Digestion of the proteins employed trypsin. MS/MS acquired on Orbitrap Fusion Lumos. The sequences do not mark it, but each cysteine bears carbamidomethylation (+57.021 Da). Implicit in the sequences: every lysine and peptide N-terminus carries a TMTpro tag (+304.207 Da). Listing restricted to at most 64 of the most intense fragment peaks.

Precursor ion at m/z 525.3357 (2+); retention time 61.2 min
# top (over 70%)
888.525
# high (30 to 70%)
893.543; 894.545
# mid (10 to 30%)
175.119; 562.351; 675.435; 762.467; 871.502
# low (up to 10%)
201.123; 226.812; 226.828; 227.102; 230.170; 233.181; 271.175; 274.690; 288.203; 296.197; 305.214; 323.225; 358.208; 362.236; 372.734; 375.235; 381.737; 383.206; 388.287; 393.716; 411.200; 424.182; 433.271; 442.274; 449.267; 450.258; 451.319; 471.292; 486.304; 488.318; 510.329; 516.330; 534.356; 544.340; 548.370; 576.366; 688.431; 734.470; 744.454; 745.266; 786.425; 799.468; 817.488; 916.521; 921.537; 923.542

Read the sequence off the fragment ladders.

Precursor (2+) at m/z 525.3357: neutral mass 1048.657 Da.

y ions, from the C-terminus, starting at water plus a proton (19.018):
y1 175.119: +156.101 = R
y2 288.203: +113.084 = L/I
y3 375.235: +87.032 = S
y4 488.318: +113.083 = L/I
y6 688.431: +200.113 = a gap that could be L/I + S, or T + V
Remainder from the last y ion to MH+: 361.23 = G with the terminal +304.21

b series, N-terminal end first, starting from the mass of a proton (1.007):
b1 362.236: +361.229 = G with the terminal +304.21
b2 449.267: +87.031 = S
b3 562.351: +113.084 = L/I
b4 675.435: +113.084 = L/I
b5 762.467: +87.032 = S
The last b ion falls 269.19 short of MH+ minus water, which corresponds to a gap that could be L/I + R

GSILSIR, calculated mass 1048.657 Da, is the peptide that was matched. These steps cannot tell L from I.

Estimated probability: 0.99
Labelled peaks: y1 at 175.119, y2 at 288.203, y3 at 375.235, y4 at 488.318, y6 at 688.431, b1 at 362.236, b2 at 449.267, b3 at 562.351, b4 at 675.435, b5 at 762.467, y2-NH3 at 271.175, y3-NH3 at 358.208, y4-NH3 at 471.292, b3-H2O at 544.340, b5-H2O at 744.454, a3 at 534.356, a5 at 734.470, prec-H2O(2+) at 516.330, tag ion at 305.214